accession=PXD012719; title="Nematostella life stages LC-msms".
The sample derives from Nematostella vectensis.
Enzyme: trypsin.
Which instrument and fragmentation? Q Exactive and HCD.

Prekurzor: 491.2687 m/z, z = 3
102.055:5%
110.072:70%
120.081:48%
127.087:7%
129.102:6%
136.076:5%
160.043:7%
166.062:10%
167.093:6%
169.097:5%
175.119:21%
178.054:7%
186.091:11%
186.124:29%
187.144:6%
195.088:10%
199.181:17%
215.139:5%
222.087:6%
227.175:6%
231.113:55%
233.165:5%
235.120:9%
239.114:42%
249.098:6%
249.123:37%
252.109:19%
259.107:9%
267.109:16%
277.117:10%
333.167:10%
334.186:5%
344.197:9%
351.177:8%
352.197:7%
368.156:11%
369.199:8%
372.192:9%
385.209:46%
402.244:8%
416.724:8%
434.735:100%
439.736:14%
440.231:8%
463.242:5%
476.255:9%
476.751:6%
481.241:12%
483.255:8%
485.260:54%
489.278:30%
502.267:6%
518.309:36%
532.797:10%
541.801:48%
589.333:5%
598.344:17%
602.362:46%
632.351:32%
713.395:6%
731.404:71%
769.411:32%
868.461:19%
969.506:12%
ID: EFILTHELSNLR
Probability: 0.99
Modified residues: none | Calculated monoisotopic mass: 1470.7831 Da | Matched intensity: 65% | Precursor neutral mass: 1470.784 Da | Residues the ladder does not order: E1-F2, N10-L11
What each peak is:
y1	175.119
y3	402.244
y4	489.278
y5	602.362
y6	731.404
y7	868.461
y7^2+	434.735
y8	969.506
y8^2+	485.260
y9^2+	541.801
y10^2+	598.344
b2	277.117
y6-H2O	713.395
y8-H2O^2+	476.255
y9-H2O^2+	532.797
y10-H2O^2+	589.333
b2-H2O	259.107
b3-H2O	372.192
b8-H2O^2+	483.255
a1	102.055
a2	249.123
internal LT-CO	187.144
internal IL-CO	199.181
internal LT	215.139
internal IL	227.175
internal TH	239.114
internal HE-H2O	249.098
internal HE	267.109
internal LTH-H2O	334.186
internal LTH	352.197
internal THE	368.156
internal LTHE	481.241
imm. H	110.072
imm. F	120.081